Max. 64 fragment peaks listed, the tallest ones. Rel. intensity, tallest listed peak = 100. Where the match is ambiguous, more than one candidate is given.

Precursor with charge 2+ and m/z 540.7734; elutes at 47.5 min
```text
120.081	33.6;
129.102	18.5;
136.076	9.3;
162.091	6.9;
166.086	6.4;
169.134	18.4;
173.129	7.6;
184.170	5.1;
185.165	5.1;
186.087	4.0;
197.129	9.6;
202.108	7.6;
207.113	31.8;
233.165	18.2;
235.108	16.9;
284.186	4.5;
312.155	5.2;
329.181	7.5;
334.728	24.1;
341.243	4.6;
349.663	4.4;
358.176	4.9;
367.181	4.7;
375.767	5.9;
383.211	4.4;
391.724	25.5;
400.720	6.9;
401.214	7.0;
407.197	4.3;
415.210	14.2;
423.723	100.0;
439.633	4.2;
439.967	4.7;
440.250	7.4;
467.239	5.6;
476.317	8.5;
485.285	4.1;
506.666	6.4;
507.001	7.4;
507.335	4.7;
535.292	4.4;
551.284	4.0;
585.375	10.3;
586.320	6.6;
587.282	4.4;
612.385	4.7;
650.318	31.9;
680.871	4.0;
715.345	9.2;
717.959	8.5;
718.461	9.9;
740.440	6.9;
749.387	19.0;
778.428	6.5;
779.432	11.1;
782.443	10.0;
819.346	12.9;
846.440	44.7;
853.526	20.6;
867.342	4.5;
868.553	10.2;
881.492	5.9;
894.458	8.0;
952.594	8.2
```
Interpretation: FSPVDKM[Oxidation]QL (0.99)
Formula: C48H77N11O15S
Calculated mass: 1079.5321 Da
Explained intensity: 54%
Cleavages seen: 6 of 8
Observed mass: 1079.532 Da
Ion assignments:
120.081  imm F
169.134  PV-CO internal
197.129  PV internal
207.113  a2
235.108  b2
312.155  PVD internal
391.724  y7-CH4SO++
407.197  y3
415.210  y7-NH3++
423.723  y7++
440.250  PVDK internal
467.239  y8++
535.292  y4
586.320  y5-CH4SO
587.282  PVDKM[Oxidation] internal
650.318  y5
715.345  PVDKM[Oxidation]Q internal
749.387  y6
782.443  y7-CH4SO
846.440  y7

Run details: The sample was taken from Homo sapiens. The sample: extract: HLA-I bound peptides (immunoprecipitation). The samples were not digested with a protease. The peptide ions were fragmented by HCD; the mass spectrometer was Orbitrap Fusion Lumos.